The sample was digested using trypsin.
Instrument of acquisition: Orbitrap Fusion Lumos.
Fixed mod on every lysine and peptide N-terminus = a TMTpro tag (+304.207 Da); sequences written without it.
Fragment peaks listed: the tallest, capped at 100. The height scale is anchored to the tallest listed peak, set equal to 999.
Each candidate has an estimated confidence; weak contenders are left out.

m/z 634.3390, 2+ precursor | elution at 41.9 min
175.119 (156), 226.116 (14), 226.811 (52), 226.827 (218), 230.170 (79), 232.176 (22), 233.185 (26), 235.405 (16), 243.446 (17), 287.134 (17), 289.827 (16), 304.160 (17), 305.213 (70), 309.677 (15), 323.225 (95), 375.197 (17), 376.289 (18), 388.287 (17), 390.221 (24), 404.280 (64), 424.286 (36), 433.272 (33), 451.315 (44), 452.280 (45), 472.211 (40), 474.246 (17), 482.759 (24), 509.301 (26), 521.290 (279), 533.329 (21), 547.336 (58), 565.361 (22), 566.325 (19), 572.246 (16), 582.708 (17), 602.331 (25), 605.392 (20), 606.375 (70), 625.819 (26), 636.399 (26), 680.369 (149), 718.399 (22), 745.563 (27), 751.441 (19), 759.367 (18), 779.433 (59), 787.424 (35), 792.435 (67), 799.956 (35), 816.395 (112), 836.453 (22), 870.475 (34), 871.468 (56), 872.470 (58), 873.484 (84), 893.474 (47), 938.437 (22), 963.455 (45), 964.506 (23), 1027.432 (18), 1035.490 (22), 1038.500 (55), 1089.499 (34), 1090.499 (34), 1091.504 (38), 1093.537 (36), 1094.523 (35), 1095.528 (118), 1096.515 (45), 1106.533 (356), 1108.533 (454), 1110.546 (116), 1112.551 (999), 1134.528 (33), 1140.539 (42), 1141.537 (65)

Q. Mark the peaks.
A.
y1 175.119
y2 304.160
y3 375.197
y7 759.367
y8 816.395
b1 452.280
b2 509.301
b3 566.325
b4 680.369
b5 779.433
b6 893.474
b7 964.506
b8 1093.537
y2-17 287.134
y4-17 472.211
a1 424.286
a5 751.441
prec-17^2+ 625.819
tag ion 305.213

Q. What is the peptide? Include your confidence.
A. FGGNVNAER [very high, 99%]

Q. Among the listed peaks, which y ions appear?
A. y1, y2, y3, y7 and y8.